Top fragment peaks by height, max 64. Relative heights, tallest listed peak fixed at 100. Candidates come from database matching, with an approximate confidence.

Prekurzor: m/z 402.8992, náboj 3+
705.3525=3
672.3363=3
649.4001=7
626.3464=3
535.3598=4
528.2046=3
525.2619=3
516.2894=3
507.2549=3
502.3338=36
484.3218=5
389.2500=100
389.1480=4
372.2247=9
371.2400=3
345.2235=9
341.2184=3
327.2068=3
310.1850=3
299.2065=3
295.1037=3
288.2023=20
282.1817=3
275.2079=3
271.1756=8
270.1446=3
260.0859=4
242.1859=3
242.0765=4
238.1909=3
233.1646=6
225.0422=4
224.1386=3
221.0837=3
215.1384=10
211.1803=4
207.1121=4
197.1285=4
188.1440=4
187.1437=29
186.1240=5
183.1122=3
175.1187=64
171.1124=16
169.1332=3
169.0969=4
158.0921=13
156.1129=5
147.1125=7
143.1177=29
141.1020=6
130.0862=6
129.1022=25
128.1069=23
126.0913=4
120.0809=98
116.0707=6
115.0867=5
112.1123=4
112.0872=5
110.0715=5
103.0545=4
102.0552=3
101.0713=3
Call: (+57.02)-IKDGSFITLR
Estimated probability: 0.75
Close rivals: IK(+57.02)DGSFITLR, probability 0.10; anything else, probability 0.15
Protein match: Basic helix-loop-helix ARNT-like protein 1 (BMAL1, O00327) | Position in protein: 408-417 | Neutral mass: 1205.676 Da
What each peak is for the first candidate:
| m/z | ion |
|---|---|
| 112.0872 | Imm-R-NH3 |
| 120.0809 | Imm-F |
| 141.1020 | b2-H2O++ |
| 143.1177 | a1 |
| 158.0921 | y1-NH3 |
| 171.1124 | b1 |
| 175.1187 | y1 |
| 186.1240 | y3-H2O++ |
| 187.1437 | int. IT-CO |
| 197.1285 | int. IT-H2O |
| 215.1384 | int. IT |
| 242.0765 | int. DGS-H2O |
| 260.0859 | int. DGS |
| 271.1756 | y2-NH3 |
| 282.1817 | b2-NH3 |
| 288.2023 | y2 |
| 299.2065 | b2 |
| 371.2400 | y3-H2O |
| 372.2247 | y3-NH3 |
| 389.2500 | y3 |
| 484.3218 | y4-H2O |
| 502.3338 | y4 |
| 649.4001 | y5 |
| 705.3525 | b6 |

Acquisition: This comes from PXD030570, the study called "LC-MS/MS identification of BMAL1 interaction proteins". Source species: Homo sapiens. Peptides were generated by digestion with trypsin. Instrument: Q Exactive (fragmentation by HCD).